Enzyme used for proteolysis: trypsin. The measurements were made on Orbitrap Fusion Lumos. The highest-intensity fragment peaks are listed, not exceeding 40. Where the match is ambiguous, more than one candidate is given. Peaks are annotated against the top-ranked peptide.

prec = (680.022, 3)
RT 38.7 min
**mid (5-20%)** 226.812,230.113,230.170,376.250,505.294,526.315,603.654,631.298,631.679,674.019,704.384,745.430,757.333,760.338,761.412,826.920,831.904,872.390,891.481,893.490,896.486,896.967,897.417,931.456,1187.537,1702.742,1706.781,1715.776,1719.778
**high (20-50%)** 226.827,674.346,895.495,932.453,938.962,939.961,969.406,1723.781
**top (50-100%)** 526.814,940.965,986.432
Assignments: {"y2": 230.113, "y6": 631.298, "y7": 760.338, "y9": 986.432, "y12++": 831.904, "b1": 376.250, "b2": 505.294, "b4++": 526.814, "b7++": 704.384, "b9++": 761.412, "b10++": 826.920, "y9-NH3": 969.406, "prec-H2O+++": 674.019, "prec-NH3+++": 674.346}
Candidate: (tmtpro)-AEK(tmtpro)DPEEGGMRPN (0.99)
Matched intensity: 45%; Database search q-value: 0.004; Neutral mass: 2037.044 Da; Cleavage: one end was not made by the enzyme; Stretches of unproven order: K3-D4, P5-E6, P12-N13